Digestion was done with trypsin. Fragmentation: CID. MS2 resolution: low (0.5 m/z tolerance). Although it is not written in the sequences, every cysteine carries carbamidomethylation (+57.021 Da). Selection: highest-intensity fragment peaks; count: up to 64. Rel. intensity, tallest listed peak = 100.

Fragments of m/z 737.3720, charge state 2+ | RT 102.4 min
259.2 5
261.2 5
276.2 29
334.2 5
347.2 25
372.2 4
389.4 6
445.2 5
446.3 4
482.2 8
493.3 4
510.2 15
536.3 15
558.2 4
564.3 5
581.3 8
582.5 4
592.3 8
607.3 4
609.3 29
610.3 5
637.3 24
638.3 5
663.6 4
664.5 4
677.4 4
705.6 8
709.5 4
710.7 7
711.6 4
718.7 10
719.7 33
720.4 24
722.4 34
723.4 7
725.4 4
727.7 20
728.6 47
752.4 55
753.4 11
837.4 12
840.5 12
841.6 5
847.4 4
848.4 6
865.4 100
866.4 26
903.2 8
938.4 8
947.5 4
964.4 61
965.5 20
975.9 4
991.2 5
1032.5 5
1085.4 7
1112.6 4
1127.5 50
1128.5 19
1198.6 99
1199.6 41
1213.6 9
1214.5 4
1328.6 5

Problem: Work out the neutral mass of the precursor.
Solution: The neutral mass is 1472.729 Da, from (m/z − 1.00728) × 2.

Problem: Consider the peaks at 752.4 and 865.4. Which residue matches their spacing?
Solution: The gap amounts to 113.0; the matching residue is leucine or isoleucine (L/I) at residue mass 113.1.

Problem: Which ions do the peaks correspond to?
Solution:
mz,ion
261.2,y(2) +NK
536.3,y(4) +FQ
637.3,y(5) +T
752.4,y(6) +D
865.4,y(7) +L
964.4,y(8) +V
1127.5,y(9) +Y
564.3,y(9)²⁺
1198.6,y(10) +A
276.2,b(2) +FQ
347.2,b(3) +A
510.2,b(4) +Y
609.3,b(5) +V
722.4,b(6) +L
837.4,b(7) +D
938.4,b(8) +T
1085.4,b(9) +F
1213.6,b(10) +Q
372.2,y(3)-NH3
847.4,y(7)-H2O
848.4,y(7)-NH3
947.5,y(8)-NH3
259.2,b(2)-NH3
493.3,b(4)-NH3
592.3,b(5)-NH3
482.2,a(4)
581.3,a(5)
728.6,precursor-H2O²⁺
610.3,b(5) M+1
638.3,y(5) M+1
723.4,b(6) M+1
753.4,y(6) M+1
866.4,y(7) M+1
965.5,y(8) M+1
1128.5,y(9) M+1
1199.6,y(10) M+1
1214.5,b(10) M+1

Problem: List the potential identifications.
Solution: FQAYVLDTFQNK - 99%

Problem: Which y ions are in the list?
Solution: y2, y4, y5, y6, y7, y8, y9 and y10.

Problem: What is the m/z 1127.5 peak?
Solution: The identity of the m/z 1127.5 peak is y(9): the last 9 residues (YVLDTFQNK), charge 1+.

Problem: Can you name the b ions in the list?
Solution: b2, b3, b4, b5, b6, b7, b8, b9 and b10.

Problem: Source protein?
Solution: Uncharacterized protein (A0A8W8IVL7), residues 309 to 320 (not unique: other genes encoding it, 3).